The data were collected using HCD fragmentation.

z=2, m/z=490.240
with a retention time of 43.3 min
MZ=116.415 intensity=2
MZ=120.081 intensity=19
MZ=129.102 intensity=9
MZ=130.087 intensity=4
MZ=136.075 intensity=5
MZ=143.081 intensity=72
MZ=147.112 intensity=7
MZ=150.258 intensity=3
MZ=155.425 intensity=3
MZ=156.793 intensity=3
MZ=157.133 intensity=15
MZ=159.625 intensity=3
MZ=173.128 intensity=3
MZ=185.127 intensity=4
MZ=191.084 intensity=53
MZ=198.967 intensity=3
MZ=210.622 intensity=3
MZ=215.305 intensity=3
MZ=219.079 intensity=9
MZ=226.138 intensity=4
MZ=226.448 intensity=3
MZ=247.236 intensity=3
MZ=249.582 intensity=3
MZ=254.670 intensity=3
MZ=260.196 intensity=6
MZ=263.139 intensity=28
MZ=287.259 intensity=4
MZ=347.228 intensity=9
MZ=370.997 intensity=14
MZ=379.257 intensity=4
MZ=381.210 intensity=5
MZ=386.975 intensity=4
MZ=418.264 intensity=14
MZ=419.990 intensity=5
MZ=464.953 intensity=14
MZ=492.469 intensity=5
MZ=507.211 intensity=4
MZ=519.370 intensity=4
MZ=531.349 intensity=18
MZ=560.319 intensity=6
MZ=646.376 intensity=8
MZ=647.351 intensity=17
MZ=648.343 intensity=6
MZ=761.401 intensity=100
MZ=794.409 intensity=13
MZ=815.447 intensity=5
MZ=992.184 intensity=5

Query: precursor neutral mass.
That works out to 978.465 Da: (m/z − 1.00728) × 2.

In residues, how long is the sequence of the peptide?
Residue count: 9.

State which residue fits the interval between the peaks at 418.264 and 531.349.
The gap equals 113.085 and corresponds to leucine or isoleucine (L/I), which has a residue mass of 113.084.

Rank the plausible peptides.
1. SMDDLASLK: secure

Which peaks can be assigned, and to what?
129.102 = y1-H2O, 130.087 = y1-NH3, 147.112 = y1, 157.133 = int(LA-CO), 185.127 = int(LA), 191.084 = a2, 219.079 = b2, 260.196 = y2, 347.228 = y3, 418.264 = y4, 531.349 = y5, 646.376 = y6, 761.401 = y7